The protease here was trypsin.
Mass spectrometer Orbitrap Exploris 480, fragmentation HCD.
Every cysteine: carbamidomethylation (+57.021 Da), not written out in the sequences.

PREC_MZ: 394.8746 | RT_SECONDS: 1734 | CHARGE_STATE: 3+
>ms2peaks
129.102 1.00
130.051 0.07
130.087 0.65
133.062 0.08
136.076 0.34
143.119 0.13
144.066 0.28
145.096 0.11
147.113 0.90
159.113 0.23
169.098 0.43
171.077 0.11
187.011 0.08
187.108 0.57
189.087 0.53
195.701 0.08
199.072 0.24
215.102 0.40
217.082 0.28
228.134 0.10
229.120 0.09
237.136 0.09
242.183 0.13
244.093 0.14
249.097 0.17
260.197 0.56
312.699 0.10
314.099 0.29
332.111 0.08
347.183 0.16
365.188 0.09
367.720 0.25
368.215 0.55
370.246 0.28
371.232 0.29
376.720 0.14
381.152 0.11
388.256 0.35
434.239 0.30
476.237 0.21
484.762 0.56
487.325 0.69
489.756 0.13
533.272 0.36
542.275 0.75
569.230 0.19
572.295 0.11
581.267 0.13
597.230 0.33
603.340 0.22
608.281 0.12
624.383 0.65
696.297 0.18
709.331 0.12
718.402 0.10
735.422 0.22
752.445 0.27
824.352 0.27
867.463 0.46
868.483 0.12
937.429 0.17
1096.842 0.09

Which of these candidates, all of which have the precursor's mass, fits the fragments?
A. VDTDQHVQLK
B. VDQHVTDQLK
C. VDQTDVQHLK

VDTDQHVQLK, labeled A. Count the b and y ions that match: 14 for A, 6 for B and 7 for C.

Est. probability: 0.99
Marked peaks: 129.10 is y1-H2O | 130.09 is y1-NH3 | 147.11 is y1 | 187.11 is a2 | 189.09 is internal-DT-CO | 199.07 is internal-DT-H2O | 215.10 is b2 | 217.08 is internal-DT | 228.13 is internal-VQ | 237.14 is internal-HV | 244.09 is internal-DQ | 260.20 is y2 | 312.70 is y5++ | 314.10 is internal-DTD-H2O | 332.11 is internal-DTD | 368.22 is y6-NH3++ | 370.25 is y3-H2O | 371.23 is y3-NH3 | 376.72 is y6++ | 381.15 is internal-DQH | 388.26 is y3 | 434.24 is y7++ | 484.76 is y8++ | 487.33 is y4 | 533.27 is y9-H2O++ | 542.28 is y9++ | 624.38 is y5 | 696.30 is b6 | 735.42 is y6-NH3 | 752.45 is y6 | 867.46 is y7